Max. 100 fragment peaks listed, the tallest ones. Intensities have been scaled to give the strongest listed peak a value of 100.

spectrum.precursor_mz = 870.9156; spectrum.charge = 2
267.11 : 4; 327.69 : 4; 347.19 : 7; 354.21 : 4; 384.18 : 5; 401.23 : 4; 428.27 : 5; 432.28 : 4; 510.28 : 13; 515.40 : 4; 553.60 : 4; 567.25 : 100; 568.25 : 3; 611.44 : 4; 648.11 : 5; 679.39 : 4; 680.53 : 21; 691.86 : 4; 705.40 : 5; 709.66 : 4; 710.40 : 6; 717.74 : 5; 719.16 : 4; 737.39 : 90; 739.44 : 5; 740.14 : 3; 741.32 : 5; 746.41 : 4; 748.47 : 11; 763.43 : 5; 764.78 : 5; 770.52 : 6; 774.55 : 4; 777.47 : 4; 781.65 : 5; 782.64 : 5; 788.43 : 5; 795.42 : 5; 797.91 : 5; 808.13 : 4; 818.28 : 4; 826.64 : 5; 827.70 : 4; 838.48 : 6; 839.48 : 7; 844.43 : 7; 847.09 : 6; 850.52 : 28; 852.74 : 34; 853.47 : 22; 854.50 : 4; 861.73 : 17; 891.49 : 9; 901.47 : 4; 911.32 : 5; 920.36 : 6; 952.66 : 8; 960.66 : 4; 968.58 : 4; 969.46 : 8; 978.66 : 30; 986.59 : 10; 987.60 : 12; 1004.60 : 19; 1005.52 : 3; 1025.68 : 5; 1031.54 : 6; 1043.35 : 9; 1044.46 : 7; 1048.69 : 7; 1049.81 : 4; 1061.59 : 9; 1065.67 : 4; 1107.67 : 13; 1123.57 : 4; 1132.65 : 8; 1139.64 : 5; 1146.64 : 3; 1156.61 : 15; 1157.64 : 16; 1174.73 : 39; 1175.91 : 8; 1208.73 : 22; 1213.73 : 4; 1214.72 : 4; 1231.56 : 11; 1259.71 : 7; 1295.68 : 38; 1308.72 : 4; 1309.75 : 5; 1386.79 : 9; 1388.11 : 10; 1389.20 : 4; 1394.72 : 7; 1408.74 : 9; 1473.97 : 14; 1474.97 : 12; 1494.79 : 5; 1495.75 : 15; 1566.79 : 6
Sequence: MNSLSTEQLGIGYGDR, 99%
Formula: C72H117N21O27S; Calculated monoisotopic mass: 1739.8148 Da; Mass error: +1.0 ppm; Intensity explained: 59%; Bonds covered: 13 of 15; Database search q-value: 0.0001; Protein: Iron(3+)-hydroxamate import ATP-binding protein FhuC (fhuC, P49938); Neutral mass: 1739.817 Da; Residues the ladder does not order: M1-N2, G14-D15
Assignments:
567.25	y(5)+
737.39	y(7)+
1174.73	b(11)+
1295.68	y(12)+
978.66	y(9)+
850.52	y(8)+
1208.73	y(11)+
680.53	y(6)+
1004.60	b(9)+
1157.64	b(11)-NH3+
1156.61	b(11)-H2O+
1495.75	y(14)+
1107.67	y(10)+
510.28	y(4)+
987.60	b(9)-NH3+
1231.56	b(12)+
748.47	y(14)++
986.59	b(9)-H2O+
1408.74	y(13)+
891.49	b(8)+
1061.59	b(10)+
1043.35	b(10)-H2O+
1175.91	b(11)+ isotope
1394.72	b(13)+
347.19	y(3)+
1566.79	b(15)+
763.43	b(7)+
428.27	b(4)-H2O+
1213.73	b(12)-H2O+
960.66	y(9)-H2O+
746.41	b(7)-NH3+
515.40	b(5)-H2O+
568.25	y(5)+ isotope
1005.52	b(9)+ isotope

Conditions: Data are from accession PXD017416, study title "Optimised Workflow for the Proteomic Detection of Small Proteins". Taxon: Bacillus subtilis subsp. subtilis str. 168. Conditions of this sample: strain: 168 trp+; material: cells; extract: trypsin digest; method: LTQ Orbitrap Elite, CID. The protease here was trypsin. Fragmentation technique: CID. Fragment m/z values are accurate only to about 0.5.